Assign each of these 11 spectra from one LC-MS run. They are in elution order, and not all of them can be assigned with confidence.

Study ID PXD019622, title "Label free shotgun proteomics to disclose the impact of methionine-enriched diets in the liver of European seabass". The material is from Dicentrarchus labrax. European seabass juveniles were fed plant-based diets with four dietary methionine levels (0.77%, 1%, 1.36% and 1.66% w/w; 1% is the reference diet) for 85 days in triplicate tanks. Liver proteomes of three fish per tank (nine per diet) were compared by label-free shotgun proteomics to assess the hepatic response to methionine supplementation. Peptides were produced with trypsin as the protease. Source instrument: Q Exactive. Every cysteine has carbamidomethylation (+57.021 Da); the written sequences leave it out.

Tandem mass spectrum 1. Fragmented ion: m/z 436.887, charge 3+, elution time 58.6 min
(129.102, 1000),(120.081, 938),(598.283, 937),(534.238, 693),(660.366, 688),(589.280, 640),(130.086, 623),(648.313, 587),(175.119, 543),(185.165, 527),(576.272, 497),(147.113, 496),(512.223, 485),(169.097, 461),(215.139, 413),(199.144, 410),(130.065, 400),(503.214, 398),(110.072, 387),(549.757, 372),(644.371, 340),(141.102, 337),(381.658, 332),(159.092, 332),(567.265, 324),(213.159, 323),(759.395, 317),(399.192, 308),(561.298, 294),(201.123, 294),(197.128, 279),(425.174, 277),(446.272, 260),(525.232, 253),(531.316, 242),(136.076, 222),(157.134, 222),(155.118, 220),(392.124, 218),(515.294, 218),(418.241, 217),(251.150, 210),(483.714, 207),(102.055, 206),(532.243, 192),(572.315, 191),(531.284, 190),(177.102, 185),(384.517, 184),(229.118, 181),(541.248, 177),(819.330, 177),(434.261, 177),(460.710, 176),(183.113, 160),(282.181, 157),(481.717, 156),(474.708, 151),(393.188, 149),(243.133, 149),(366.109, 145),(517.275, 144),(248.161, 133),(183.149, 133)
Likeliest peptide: unknown
Precursor neutral mass: 1307.639 Da

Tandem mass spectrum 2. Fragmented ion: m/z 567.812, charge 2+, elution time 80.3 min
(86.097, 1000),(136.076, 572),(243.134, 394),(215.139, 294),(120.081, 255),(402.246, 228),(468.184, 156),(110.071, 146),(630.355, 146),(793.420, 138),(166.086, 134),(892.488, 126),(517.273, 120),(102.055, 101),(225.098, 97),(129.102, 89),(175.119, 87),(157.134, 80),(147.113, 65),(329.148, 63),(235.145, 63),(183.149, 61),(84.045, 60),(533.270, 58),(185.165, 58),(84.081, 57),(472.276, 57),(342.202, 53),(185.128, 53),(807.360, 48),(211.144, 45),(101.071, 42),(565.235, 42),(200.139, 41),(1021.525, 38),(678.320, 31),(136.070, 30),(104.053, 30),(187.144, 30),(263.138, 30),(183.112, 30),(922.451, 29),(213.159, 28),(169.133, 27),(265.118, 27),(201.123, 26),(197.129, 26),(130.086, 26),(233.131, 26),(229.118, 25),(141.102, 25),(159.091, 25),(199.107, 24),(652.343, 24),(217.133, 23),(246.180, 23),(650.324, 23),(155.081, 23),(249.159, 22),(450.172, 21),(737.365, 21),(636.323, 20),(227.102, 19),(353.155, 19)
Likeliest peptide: no reliable match
Precursor neutral mass: 1133.609 Da
Seems to contain ions of: SHQDPIEYF (2+, m/z 568.26): y1 166.09, b2 225.10, y2 329.15, b3 353.16, b4 468.18, b5 565.24, b6 678.32, b7 807.36

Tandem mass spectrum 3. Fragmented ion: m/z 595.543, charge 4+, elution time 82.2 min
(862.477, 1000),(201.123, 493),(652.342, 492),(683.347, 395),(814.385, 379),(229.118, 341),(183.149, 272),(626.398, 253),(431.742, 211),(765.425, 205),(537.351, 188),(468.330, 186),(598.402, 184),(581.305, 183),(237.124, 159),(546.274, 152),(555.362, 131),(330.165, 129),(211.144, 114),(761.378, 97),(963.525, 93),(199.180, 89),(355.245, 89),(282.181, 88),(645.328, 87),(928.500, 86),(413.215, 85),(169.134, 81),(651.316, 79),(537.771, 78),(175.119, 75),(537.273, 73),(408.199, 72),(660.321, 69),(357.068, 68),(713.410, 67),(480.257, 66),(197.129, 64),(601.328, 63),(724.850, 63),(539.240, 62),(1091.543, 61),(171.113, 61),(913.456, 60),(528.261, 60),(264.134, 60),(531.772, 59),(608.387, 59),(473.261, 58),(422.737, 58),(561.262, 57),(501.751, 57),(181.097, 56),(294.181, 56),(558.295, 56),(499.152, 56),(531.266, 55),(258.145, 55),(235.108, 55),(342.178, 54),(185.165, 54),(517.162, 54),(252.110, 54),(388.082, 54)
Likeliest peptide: no reliable match
Precursor neutral mass: 2378.143 Da
Seems to contain ions of: DLTPLATAYAR (2+, m/z 596.32): y1 175.12, b2 229.12, b3 330.17, y4 480.26, y5 581.31, y6 652.34, y7 765.43, y8 862.48, y9 963.53

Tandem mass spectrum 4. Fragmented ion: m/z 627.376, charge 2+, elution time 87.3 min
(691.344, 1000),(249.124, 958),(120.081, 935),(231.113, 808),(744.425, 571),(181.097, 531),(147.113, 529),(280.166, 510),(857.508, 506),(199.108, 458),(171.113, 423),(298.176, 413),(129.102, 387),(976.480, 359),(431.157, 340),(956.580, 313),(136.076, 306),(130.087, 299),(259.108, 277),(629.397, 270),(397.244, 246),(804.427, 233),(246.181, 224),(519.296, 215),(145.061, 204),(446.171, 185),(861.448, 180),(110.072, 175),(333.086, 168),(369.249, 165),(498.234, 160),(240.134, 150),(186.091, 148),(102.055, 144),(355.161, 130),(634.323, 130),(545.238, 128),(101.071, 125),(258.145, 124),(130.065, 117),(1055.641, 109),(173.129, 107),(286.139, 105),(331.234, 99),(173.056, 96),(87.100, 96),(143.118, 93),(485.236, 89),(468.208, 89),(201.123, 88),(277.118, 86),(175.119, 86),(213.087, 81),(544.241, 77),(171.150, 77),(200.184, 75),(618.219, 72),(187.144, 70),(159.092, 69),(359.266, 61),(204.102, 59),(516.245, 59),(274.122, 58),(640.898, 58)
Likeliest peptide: not identified
Precursor neutral mass: 1252.737 Da

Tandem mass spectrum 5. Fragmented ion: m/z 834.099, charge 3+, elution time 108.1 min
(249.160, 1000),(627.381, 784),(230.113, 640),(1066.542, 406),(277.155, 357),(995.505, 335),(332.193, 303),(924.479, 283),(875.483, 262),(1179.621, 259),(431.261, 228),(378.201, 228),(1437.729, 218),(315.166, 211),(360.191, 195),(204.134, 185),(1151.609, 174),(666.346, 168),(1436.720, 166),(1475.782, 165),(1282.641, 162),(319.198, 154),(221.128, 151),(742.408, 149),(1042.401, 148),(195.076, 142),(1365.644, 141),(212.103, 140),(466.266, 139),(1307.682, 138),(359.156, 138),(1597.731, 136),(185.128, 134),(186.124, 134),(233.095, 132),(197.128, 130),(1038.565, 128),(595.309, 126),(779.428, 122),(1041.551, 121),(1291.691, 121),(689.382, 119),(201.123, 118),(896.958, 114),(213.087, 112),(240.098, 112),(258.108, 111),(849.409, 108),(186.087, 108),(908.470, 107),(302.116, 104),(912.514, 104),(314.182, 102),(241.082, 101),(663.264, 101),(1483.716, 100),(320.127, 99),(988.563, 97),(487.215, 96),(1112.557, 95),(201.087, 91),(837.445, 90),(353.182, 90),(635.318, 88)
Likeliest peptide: unassigned
Precursor neutral mass: 2499.275 Da

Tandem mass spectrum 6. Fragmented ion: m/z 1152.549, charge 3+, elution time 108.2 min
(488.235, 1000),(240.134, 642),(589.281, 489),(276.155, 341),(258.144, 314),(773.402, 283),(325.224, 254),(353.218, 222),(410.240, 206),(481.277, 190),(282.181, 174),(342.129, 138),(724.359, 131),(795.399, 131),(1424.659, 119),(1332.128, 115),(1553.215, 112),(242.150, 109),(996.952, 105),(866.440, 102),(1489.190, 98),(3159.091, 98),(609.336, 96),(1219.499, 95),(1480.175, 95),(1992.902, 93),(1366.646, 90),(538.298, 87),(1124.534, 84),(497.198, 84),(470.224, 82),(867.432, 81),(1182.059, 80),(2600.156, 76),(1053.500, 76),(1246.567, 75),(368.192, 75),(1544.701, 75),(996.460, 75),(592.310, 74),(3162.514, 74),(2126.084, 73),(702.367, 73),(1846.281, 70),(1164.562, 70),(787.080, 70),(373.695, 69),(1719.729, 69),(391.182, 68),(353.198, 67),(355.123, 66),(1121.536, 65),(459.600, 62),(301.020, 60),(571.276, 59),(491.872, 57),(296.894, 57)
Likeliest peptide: unidentified
Precursor neutral mass: 3454.625 Da

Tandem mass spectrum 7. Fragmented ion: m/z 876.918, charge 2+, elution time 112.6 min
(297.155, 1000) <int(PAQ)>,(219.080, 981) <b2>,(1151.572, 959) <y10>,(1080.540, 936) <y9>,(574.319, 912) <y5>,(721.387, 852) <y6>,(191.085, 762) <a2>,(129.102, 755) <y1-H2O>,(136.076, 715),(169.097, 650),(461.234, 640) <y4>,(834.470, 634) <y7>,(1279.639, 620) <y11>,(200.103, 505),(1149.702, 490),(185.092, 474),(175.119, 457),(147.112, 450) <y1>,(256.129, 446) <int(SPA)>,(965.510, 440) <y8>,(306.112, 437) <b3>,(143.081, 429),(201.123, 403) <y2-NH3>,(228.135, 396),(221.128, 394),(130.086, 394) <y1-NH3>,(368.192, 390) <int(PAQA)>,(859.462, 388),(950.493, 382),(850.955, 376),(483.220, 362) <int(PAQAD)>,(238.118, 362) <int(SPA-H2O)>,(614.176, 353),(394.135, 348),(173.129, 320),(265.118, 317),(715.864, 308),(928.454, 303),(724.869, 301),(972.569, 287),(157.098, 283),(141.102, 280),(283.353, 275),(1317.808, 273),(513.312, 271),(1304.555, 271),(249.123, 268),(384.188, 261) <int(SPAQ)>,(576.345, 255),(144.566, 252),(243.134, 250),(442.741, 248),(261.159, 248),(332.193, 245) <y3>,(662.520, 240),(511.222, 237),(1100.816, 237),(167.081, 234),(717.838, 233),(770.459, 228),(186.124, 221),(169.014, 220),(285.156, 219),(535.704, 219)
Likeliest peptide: SMSPAQADMLFLENAK (0.99)
Formula: C75H121N19O25S2 | Theoretical neutral mass: 1751.8222 Da | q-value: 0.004 | Precursor neutral mass: 1751.821 Da | Stretches of unproven order: S1-M2, P4-A5, N14-A15

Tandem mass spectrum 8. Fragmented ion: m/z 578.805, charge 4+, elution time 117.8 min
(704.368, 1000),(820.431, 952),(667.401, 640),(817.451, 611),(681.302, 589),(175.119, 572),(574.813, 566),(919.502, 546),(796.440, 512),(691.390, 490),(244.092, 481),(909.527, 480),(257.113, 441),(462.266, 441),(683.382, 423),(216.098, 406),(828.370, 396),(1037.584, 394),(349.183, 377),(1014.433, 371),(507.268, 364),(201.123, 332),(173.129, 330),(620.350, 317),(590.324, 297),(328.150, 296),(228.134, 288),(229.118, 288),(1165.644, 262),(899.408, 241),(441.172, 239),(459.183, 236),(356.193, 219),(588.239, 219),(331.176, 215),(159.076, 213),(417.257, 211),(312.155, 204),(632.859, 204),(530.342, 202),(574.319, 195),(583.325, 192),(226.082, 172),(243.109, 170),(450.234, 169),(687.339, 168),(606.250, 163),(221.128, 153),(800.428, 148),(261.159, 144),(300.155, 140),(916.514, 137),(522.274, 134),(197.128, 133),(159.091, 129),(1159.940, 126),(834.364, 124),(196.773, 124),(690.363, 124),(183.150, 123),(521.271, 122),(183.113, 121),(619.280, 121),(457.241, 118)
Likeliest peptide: unidentified
Precursor neutral mass: 2311.191 Da

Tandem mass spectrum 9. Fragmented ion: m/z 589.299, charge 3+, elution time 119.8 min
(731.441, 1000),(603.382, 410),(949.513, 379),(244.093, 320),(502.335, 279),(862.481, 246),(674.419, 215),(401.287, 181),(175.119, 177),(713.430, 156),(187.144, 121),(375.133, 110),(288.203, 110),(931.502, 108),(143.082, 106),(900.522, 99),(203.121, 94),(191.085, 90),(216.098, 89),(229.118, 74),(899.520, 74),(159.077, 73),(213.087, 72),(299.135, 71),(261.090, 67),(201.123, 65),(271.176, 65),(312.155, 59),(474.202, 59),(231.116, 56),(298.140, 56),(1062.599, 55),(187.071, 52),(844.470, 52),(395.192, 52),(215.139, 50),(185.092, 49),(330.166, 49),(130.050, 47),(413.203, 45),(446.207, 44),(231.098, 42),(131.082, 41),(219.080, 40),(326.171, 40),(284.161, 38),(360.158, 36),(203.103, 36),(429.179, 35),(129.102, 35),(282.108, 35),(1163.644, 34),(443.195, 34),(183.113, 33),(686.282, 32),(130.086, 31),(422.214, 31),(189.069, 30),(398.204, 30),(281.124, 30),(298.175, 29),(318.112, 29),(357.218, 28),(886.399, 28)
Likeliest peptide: none found
Precursor neutral mass: 1764.875 Da

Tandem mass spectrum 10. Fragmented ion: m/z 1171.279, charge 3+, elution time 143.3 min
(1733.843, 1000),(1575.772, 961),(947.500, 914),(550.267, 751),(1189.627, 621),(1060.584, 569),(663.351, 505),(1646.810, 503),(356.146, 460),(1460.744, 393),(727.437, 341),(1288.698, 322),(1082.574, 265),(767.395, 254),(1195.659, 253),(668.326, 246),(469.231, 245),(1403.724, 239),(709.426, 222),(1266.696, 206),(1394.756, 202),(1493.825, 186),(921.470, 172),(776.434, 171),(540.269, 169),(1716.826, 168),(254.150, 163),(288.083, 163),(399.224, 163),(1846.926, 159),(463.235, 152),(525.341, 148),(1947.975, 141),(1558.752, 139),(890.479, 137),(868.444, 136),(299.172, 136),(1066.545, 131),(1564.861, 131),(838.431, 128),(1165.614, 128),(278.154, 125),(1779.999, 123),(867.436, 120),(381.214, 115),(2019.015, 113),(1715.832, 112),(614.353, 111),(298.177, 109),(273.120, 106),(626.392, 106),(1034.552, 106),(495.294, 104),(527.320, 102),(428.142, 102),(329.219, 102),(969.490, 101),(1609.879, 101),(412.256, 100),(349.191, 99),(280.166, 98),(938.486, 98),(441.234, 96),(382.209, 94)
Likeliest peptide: unidentified
Precursor neutral mass: 3510.815 Da

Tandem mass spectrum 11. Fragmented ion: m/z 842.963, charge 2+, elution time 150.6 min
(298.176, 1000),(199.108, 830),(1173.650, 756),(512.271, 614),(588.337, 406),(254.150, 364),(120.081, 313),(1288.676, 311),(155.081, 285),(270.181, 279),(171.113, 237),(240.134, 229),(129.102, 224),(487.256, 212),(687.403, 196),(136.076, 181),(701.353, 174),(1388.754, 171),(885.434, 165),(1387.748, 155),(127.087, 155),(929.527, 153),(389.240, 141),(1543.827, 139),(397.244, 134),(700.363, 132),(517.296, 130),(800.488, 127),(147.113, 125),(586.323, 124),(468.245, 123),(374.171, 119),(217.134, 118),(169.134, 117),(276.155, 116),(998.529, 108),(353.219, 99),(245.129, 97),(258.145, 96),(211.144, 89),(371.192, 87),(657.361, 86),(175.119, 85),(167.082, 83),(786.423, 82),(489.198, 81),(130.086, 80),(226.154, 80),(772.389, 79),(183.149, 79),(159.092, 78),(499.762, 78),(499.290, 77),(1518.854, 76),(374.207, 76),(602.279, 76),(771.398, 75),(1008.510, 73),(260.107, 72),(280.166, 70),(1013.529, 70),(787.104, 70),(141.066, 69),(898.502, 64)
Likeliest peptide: no confident match
Precursor neutral mass: 1683.911 Da